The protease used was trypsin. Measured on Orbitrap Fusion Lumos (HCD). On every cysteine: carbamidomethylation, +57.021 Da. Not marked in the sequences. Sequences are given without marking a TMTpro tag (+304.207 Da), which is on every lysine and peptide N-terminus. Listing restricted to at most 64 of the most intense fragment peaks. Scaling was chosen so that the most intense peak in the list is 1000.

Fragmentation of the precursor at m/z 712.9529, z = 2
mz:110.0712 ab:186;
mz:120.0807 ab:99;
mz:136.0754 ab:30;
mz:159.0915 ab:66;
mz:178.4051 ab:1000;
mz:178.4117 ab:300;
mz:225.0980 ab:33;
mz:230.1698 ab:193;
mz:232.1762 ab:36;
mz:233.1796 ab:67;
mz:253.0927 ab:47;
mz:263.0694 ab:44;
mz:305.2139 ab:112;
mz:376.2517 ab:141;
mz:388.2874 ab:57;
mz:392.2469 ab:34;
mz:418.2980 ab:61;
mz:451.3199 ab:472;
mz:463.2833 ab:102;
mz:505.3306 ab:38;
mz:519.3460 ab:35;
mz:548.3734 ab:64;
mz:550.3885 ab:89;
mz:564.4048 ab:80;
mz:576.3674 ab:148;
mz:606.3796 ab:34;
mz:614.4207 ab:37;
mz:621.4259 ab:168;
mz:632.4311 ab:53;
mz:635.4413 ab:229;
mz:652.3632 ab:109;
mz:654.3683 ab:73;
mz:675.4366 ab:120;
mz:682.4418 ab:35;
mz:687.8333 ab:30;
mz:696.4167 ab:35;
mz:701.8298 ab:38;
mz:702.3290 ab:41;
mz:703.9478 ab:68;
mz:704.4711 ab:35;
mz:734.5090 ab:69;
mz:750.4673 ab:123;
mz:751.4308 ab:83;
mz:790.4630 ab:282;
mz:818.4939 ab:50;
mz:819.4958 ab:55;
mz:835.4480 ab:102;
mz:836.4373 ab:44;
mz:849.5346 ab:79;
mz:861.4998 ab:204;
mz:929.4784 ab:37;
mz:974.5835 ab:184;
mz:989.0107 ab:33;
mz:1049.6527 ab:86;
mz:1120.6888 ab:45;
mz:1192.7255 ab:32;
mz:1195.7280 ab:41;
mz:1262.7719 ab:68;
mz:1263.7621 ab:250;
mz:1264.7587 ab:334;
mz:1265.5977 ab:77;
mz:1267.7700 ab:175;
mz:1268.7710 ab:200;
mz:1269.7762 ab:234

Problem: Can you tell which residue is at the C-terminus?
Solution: K = lysine.

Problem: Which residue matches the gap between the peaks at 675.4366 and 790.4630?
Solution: Measured gap 115.0264 versus residue mass 115.0269: a match to aspartate (D).

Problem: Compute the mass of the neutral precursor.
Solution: Take the m/z, subtract 1.00728, multiply what remains by 2, and you get 1423.891 Da.

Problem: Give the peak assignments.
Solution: 451.3199: y1+, 564.4048: y2+, 635.4413: y3+, 750.4673: y4+, 849.5346: y5+, 1049.6527: y7+, 376.2517: b1+, 463.2833: b2+, 576.3674: b3+, 675.4366: b4+, 790.4630: b5+, 861.4998: b6+, 974.5835: b7+, 548.3734: a3+, 703.9478: prec-H2O++, 305.2139: whole tag

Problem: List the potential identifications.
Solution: ASLVDAIK (firm, 99%)
Probable second peptide in the scan: SLTNDWEDHLAVK, charge 3, m/z 712.72; its peaks: 505.3306: b2+, 550.3885: y2+, 606.3796: b3+, 621.4259: y3+, 734.5090: y4+, 835.4480: b5+, 1265.5977: b8+